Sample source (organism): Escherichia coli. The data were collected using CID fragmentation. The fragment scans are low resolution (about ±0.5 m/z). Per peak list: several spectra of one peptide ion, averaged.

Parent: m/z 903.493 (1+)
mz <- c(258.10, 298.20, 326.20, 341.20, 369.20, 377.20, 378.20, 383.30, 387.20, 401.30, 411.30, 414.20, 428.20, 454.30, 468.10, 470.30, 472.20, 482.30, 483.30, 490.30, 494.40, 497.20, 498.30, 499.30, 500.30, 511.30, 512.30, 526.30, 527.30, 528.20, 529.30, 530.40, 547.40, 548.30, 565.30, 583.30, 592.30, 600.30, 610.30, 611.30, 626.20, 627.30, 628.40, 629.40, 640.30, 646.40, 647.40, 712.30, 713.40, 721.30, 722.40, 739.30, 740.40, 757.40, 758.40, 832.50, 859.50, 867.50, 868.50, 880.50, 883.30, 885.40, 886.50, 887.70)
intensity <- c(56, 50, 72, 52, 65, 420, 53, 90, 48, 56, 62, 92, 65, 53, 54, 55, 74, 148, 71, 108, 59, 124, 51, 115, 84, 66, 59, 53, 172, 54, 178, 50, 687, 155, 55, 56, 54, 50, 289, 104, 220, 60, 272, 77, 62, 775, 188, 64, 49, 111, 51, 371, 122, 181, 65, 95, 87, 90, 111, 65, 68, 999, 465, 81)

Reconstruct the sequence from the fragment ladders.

The neutral mass is 902.486 Da for the 1+ precursor at m/z 903.493.

The y ions, taken from the C-terminus, build up from water plus a proton (19.018):
y 377.20: +358.18 = residues left unassigned
y 490.30: +113.10 = L/I
y 547.40: +57.10 = G
y 646.40: +99.00 = V
y 832.50: +186.10 = W
What remains between the final y ion and the whole peptide (MH+)? 70.99 = A

Start at 1.007 (a proton) and follow the b series from the N-terminus:
b 414.20: +413.19 = residues left unassigned
b 527.30: +113.10 = L/I
b 757.40: +230.10 = a gap consistent with D + D, or E + T, or M + V
Beyond the last b ion, up to the whole peptide (MH+, less water): 128.08 = K/Q

Reading, N- to C-terminus: AWVGL(230.10 Da)(K/Q) (unresolved stretches are given as masses). L is written for L/I.

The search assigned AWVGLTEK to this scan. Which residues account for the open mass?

The gap of 230.10 is TE, calculated 230.090.
The whole peptide comes to 902.486 Da, against 902.486 measured.

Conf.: high
Fragment ions:
377.20,y3+
378.20,y3+ isotope
414.20,b4+
490.30,y4+
499.30,a5+
527.30,b5+
528.20,b5+ isotope
529.30,y5-H2O+
530.40,y5-H2O+ isotope
547.40,y5+
548.30,y5+ isotope
610.30,b6-H2O+
611.30,b6-H2O+ isotope
628.40,b6+ or y6-H2O+
646.40,y6+
647.40,y6+ isotope
739.30,b7-H2O+
740.40,b7-H2O+ isotope
757.40,b7+
758.40,b7+ isotope
832.50,y7+
885.40,prec-H2O+